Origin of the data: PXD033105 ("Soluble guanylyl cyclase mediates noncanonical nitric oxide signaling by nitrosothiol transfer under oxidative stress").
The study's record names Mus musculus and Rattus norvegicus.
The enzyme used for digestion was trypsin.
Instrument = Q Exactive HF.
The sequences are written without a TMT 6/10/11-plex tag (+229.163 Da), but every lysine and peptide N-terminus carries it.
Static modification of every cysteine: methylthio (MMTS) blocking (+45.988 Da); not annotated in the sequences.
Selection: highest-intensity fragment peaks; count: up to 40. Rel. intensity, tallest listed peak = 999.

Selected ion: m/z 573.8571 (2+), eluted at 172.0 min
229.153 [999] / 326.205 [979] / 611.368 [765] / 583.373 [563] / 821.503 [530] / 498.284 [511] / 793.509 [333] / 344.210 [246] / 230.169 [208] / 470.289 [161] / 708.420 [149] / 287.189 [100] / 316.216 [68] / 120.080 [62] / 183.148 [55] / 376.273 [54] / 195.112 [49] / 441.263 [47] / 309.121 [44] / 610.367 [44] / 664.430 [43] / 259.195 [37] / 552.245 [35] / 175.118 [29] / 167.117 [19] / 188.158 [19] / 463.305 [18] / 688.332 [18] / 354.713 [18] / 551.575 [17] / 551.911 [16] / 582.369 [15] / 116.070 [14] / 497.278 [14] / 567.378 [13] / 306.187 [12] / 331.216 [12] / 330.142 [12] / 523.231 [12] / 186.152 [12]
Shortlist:
#1 GGPGLPLPPL: 0.99
Error: -1.3 ppm; Matched intensity: 91%; Observed mass: 1145.700 Da; Order taken from the database: P9-L10
Fragment ions: y2 229.153, y3 326.205, b5 611.368, a5 583.373, b7 821.503, b4 498.284, a7 793.509, b2 344.210, intact tag 230.169, a4 470.289, b6 708.420, b1 287.189, a2 316.216, internal PP 195.112, b3 441.263, a1 259.195, internal PP-CO 167.117